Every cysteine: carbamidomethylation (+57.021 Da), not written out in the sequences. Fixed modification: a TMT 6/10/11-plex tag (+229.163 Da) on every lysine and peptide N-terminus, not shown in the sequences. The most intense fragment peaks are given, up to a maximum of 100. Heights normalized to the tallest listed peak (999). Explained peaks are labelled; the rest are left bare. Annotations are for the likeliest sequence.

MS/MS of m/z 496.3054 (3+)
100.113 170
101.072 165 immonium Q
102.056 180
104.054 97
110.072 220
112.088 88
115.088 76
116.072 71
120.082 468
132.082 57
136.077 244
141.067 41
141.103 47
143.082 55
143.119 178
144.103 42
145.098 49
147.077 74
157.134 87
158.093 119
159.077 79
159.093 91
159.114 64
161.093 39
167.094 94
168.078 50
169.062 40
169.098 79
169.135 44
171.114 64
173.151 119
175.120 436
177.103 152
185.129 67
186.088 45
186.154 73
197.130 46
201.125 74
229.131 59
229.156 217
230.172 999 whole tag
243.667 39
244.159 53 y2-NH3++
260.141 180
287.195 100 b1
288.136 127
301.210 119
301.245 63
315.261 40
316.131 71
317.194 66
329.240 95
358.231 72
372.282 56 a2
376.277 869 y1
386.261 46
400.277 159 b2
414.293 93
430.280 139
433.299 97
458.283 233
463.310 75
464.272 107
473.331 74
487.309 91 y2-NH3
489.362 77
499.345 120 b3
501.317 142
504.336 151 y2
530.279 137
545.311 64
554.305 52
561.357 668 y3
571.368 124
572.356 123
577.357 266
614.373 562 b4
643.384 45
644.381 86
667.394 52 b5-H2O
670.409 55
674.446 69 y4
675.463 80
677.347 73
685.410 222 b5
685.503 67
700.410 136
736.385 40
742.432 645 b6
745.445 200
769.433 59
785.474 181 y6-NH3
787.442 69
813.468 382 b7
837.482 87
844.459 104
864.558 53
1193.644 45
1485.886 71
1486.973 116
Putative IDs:
1) GLVDAGALGQK - near certain
Chemical formula: C60[13C]8H117N15[15N]2O19 | Monoisotopic mass: 1485.8921 Da | Precursor mass error: +1.5 ppm | From protein: 3-hydroxyacyl-CoA dehydrogenase/enoyl-CoA hydratase family protein (H16_A0461, Q0KEG0) | Order not shown by the fragments: none

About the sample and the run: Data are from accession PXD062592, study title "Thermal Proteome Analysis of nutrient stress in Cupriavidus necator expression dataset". Organism: Cupriavidus necator H16. Recorded for this sample: strain: H16; material: cells. Peptides were produced with trypsin as the protease. Acquisition instrument: Q Exactive. The peak lists were processed by MaxQuant, which moves fragments of known charge to their 1+ m/z.